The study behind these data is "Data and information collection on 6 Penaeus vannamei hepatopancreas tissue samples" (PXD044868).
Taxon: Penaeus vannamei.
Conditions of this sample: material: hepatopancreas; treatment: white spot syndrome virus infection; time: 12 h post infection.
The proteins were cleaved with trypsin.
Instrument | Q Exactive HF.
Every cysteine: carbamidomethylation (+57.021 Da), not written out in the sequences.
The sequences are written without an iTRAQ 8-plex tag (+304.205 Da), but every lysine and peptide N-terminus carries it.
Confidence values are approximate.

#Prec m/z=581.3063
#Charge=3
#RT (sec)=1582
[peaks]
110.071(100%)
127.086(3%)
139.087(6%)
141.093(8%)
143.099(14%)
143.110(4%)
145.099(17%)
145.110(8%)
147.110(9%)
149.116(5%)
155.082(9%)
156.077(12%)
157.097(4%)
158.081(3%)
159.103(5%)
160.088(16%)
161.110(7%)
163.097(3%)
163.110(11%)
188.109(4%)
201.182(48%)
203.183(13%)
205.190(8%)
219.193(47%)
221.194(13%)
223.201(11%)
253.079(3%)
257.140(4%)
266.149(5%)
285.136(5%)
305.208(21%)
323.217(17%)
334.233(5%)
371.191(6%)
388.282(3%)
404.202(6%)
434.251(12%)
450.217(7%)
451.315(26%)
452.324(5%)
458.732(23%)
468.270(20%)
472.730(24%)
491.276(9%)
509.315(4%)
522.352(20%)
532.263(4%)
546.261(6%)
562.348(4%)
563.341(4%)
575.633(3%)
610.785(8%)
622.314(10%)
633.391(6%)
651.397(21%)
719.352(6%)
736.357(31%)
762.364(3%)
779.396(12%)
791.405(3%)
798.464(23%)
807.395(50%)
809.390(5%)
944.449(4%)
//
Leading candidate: EGMNAHFEAK - 0.99
Elemental formula: C62[13C]14H120N20[15N]2O22S; Calculated mass: 1740.9079 Da; Precursor mass error: -6.2 ppm; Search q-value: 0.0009; Residues whose order the peaks leave open: none
Fragment annotation: 451.315 y1, 522.352 y2, 651.397 y3, 798.464 y4, 468.270 y5++, 434.251 b1, 491.276 b2, 622.314 b3, 736.357 b4, 807.395 b5, 944.449 b6, 472.730 b6++, 546.261 b7++, 610.785 b8++, 633.391 y3-H2O, 779.396 a5, 575.633 precursor-NH3+++, 257.140 int(HF-CO), 285.136 int(HF), 110.071 immonium H